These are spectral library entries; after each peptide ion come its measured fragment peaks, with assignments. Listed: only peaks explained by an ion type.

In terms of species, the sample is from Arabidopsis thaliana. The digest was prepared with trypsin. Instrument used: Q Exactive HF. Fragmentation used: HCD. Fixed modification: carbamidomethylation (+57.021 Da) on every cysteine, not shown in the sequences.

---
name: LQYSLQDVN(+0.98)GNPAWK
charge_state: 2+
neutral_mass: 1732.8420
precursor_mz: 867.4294
mz: [129.102,130.086,136.076,147.113,159.092,201.123,225.124,242.150,251.102,264.133,292.129,333.191,405.214,474.233,475.223,492.245,501.280,587.309,605.320,615.326,672.343,733.382,787.373,886.445,1001.476,1112.499,1129.519,1242.611,1329.636,1492.717]
intensity: [3,4,5,3,10,2,22,100,3,4,4,16,22,6,4,12,33,4,5,4,23,3,54,21,34,23,28,15,26,22]
assignment: ["y_1-H2O","y_1-NH3","immonium Y","y_1","immonium W","int. SL","b_2-NH3","b_2","int. YS","int. QY-CO","int. QY","y_2","b_3","b_4-H2O","b_4-NH3","b_4","y_4","b_5-H2O","b_5","y_5","y_6","b_6","y_7","y_8","y_9","y_10-NH3","y_10","y_11","y_12","y_13"]
Assignment confidence: 0.99